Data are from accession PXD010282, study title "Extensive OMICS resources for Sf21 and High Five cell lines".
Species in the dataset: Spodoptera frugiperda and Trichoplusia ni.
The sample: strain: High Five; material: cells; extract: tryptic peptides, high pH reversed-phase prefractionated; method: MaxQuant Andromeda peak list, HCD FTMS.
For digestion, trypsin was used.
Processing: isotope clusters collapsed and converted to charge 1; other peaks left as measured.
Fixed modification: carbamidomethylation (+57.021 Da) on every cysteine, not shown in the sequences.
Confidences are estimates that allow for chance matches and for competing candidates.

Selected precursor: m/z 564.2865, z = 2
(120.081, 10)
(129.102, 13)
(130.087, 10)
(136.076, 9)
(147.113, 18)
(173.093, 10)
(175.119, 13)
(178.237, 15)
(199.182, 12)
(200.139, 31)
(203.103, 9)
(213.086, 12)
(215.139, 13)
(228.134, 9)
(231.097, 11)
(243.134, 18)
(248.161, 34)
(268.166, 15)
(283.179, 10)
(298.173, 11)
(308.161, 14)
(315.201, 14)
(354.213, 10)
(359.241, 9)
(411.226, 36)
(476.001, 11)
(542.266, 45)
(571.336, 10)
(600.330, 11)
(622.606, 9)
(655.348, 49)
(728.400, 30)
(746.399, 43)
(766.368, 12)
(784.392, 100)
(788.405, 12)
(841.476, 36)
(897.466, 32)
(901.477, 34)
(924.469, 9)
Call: ETIEIMYTK
Confidence: almost certain
Theoretical neutral mass: 1126.5580 Da
Share of listed intensity explained: 51%
Bonds covered: 7 of 8
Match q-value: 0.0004
Source protein: DNA-directed RNA polymerase subunit (LOC113498815, A0A7E5W2L6)
Protein positions: 823-831
Observed mass: 1126.558 Da
Fragment assignments: 129.102 (y1-H2O) | 130.087 (y1-NH3) | 136.076 (imm Y) | 147.113 (y1) | 203.103 (a2) | 213.086 (b2-H2O) | 215.139 (int TI) | 231.097 (b2) | 243.134 (int IE) | 248.161 (y2) | 411.226 (y3) | 542.266 (y4) | 655.348 (y5) | 784.392 (y6) | 897.466 (y7)